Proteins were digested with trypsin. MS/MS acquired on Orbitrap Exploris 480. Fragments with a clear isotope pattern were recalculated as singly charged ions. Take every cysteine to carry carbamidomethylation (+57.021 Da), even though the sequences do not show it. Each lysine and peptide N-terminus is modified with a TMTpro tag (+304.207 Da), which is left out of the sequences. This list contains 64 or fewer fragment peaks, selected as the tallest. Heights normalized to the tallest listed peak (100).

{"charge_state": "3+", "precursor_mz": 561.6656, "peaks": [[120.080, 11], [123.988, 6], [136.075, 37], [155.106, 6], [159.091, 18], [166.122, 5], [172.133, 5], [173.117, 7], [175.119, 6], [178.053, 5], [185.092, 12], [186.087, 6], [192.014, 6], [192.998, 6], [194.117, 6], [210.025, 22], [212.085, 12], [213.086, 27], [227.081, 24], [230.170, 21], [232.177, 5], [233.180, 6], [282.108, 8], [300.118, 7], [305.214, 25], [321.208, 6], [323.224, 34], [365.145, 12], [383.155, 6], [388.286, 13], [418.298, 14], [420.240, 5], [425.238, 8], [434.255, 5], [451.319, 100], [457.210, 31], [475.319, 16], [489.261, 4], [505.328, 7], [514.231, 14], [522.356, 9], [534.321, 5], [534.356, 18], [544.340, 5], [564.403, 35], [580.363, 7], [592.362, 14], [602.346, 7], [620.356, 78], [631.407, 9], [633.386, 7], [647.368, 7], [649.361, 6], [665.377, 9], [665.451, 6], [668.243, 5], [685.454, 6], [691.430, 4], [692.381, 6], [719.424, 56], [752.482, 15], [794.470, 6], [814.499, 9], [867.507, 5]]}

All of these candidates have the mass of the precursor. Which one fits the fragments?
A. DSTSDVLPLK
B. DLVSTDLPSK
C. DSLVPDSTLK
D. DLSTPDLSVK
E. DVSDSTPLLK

C, DSLVPDSTLK.

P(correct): 99%
What each peak is: 451.319: y1; 620.356: b3; 719.424: b4; 564.403: y2; 305.214: intact tag; 752.482: y4; 592.362: a3; 282.108: internal PDS-H2O; 425.238: internal LVPD; 300.118: internal PDS; 602.346: b3-H2O; 665.451: y3; 434.255: y5 2+; 420.240: b1; 867.507: y5; 489.261: b2-H2O; 691.430: a4